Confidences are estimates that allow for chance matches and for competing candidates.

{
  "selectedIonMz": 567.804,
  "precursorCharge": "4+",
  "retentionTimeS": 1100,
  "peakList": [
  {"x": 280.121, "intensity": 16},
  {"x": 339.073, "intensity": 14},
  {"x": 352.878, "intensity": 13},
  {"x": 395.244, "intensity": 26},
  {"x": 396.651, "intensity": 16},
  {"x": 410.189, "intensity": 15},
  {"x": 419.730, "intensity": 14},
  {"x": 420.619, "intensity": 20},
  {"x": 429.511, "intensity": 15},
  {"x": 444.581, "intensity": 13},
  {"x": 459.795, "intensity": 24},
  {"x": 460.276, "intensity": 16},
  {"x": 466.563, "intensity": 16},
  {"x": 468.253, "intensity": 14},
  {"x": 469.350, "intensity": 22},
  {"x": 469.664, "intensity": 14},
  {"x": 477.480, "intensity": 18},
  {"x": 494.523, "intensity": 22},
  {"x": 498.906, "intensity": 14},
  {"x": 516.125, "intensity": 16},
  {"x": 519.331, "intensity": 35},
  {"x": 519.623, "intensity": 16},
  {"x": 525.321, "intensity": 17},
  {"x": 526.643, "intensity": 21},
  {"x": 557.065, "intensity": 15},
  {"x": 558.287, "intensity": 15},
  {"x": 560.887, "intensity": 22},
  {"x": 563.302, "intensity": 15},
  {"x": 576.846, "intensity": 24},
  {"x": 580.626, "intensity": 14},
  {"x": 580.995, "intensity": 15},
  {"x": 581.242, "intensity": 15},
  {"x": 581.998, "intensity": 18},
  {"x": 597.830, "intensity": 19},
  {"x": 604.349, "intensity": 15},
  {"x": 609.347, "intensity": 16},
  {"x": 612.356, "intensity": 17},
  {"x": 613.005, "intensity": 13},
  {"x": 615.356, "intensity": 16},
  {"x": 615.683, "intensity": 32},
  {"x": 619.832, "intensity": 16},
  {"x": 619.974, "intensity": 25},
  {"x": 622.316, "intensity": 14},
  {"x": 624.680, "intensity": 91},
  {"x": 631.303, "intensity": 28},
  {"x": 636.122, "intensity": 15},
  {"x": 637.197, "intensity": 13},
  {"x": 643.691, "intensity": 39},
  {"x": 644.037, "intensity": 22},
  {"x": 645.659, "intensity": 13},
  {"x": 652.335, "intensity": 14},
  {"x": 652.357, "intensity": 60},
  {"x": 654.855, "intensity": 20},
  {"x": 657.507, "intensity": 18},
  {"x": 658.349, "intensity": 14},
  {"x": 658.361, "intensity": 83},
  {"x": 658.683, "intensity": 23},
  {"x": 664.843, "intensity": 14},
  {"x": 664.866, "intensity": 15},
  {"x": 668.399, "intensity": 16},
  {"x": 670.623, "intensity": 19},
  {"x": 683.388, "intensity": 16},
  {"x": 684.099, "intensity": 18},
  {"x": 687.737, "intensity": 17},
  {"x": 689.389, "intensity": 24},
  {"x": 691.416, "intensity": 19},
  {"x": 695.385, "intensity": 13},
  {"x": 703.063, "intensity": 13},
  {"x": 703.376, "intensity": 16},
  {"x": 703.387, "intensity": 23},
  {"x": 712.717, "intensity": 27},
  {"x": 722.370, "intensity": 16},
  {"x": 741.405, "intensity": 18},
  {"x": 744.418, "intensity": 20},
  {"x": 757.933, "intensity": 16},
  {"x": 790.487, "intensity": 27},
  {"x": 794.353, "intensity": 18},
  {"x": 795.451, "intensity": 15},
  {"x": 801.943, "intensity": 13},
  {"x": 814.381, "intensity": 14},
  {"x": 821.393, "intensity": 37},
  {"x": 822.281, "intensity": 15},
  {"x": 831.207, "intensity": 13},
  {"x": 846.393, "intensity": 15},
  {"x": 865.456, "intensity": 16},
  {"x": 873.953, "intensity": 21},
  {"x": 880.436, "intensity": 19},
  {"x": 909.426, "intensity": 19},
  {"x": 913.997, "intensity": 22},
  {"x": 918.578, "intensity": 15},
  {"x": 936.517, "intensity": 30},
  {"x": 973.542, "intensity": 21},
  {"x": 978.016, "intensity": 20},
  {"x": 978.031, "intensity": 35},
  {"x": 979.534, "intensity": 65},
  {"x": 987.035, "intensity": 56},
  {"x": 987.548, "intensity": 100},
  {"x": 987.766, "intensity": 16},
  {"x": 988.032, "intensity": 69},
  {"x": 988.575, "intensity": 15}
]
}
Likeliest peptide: KVIKSYAKFSATPRYMTYN
Conf.: 99%
Also possible: -
Formula: C105H162N26O28S
Monoisotopic mass: 2267.1773 Da
Matched intensity: 22%
Cleavages seen: 10 of 18
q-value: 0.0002
Observed mass: 2267.187 Da
Order not shown by the fragments: K1-K4, S5-A7, F9-S10, T12-R14
Peak assignments:
459.80: b8^2+
469.35: b4
526.64: b14^3+
563.30: precursor-H2O^4+
576.85: b10^2+
581.00: b15^3+
612.36: b11^2+
624.68: b16^3+
658.36: b17^3+
712.72: b18^3+
790.49: b7
918.58: b8
936.52: b16^2+
978.03: b17-H2O^2+
987.04: b17^2+

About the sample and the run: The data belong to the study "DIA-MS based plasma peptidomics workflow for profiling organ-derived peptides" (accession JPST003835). This sample is of Mus musculus origin. The sample: material: liver; extract: endogenous peptide extract. Prep note: protease digestion skipped. MS instrument: timsTOF HT.